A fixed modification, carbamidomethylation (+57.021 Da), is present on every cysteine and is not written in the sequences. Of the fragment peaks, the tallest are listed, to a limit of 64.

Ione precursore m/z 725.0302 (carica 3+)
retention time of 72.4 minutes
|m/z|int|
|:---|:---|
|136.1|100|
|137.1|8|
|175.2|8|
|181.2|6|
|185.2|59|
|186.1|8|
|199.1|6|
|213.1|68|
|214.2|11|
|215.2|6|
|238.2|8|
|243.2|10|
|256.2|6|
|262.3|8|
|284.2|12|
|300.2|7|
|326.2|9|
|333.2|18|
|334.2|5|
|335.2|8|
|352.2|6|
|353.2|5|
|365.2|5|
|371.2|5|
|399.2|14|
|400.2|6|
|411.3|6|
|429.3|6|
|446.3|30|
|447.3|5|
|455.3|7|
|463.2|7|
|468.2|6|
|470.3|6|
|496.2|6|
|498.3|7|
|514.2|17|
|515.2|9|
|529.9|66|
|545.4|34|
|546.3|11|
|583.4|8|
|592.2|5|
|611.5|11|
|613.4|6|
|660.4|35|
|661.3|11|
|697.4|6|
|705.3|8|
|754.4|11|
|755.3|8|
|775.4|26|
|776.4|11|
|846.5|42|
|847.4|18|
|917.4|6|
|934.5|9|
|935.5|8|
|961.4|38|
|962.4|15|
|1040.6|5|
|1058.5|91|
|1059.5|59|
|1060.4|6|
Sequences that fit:
1. LVLEGANGPTYPDADDVLASR (high, 99%)
Theoretical neutral mass: 2172.0699 Da
Error: -0.5 ppm
Cleavages seen: 17 of 20
Neutral mass: 2172.069 Da
Labelled peaks: 175.2 is y1, 262.3 is y2, 333.2 is y3, 446.3 is y4, 545.4 is y5, 660.4 is y6, 775.4 is y7, 846.5 is y8, 961.4 is y9, 1058.5 is y10, 529.9 is y10++, 611.5 is y11++, 213.1 is b2, 326.2 is b3, 455.3 is b4, 583.4 is b6, 697.4 is b7, 754.4 is b8, 429.3 is y4-NH3, 934.5 is b10-H2O, 185.2 is a2, 136.1 is imm(Y), 447.3 is y4 isotope, 546.3 is y5 isotope, 661.3 is y6 isotope, 776.4 is y7 isotope, 847.4 is y8 isotope, 962.4 is y9 isotope, 1059.5 is y10 isotope

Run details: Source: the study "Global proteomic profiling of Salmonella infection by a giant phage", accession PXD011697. Material from Salmonella phage SPN3US was analysed. Experimental condition: material: cells; medium: M9CA medium with glucose. Digestion enzyme: trypsin. Which instrument? Orbitrap Fusion Lumos. Fragment masses are of low resolution, good to about 0.5 m/z.